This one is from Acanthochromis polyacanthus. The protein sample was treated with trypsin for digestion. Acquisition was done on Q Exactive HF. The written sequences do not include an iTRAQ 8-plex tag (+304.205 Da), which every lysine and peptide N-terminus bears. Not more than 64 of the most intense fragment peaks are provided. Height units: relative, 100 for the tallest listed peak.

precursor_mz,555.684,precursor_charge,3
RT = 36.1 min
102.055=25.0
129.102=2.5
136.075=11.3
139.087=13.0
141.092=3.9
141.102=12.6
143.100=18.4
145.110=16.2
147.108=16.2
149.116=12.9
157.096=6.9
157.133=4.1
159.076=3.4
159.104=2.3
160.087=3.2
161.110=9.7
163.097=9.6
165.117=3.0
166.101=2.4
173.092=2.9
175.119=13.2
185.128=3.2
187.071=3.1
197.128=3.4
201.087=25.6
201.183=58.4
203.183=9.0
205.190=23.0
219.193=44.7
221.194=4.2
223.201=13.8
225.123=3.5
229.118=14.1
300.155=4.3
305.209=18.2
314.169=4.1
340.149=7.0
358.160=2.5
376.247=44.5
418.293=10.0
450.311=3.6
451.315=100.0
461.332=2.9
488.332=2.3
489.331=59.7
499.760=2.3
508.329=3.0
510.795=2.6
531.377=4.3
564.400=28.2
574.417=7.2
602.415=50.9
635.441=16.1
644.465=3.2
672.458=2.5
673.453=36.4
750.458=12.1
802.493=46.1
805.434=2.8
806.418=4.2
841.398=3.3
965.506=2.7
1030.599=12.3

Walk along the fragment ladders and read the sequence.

Precursor at m/z 555.684 and 3+, hence neutral mass 1664.030 Da.

We read the y series from the C-terminus, starting from water plus a proton (19.018):
y1 451.315: +432.297 = K(+304.21)
y2 564.400: +113.085 = L/I
y3 635.441: +71.041 = A
y4 750.458: +115.017 = D
Delta (MH+ - last y): 914.58 = residues left unassigned

For the b series, read from the N-terminus and start from a proton (1.007):
b1 376.247: +375.240 = A with the terminal +304.21
b2 489.331: +113.084 = L/I
b3 602.415: +113.084 = L/I
b4 673.453: +71.038 = A
b5 802.493: +129.040 = E
b7 1030.599: +228.106 = a gap consistent with D + L/I, or E + V, or M + P
Delta mass, final b ion to full peptide (MH+ minus water): 616.43 = residues left unassigned

The complement of y 750.458 lies 113.09 from b 802.493: L/I

The peptide assignment is ALLAELDALK, for which the calculated mass is 1664.033 Da. Telling L from I takes more than these masses.

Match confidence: 99%
Peak labels: 102.055 is imm E; 157.133 is LA-CO internal; 159.076 is DA-CO internal; 173.092 is AE-CO internal; 185.128 is LA internal; 187.071 is DA internal; 201.087 is AE internal; 229.118 is LD internal; 300.155 is LDA internal; 305.209 is cleaved tag; 314.169 is LAE internal; 340.149 is ELD-H2O internal; 358.160 is ELD internal; 376.247 is b1+; 451.315 is y1+; 461.332 is a2+; 489.331 is b2+; 564.400 is y2+; 574.417 is a3+; 602.415 is b3+; 635.441 is y3+; 673.453 is b4+; 750.458 is y4+; 802.493 is b5+; 1030.599 is b7+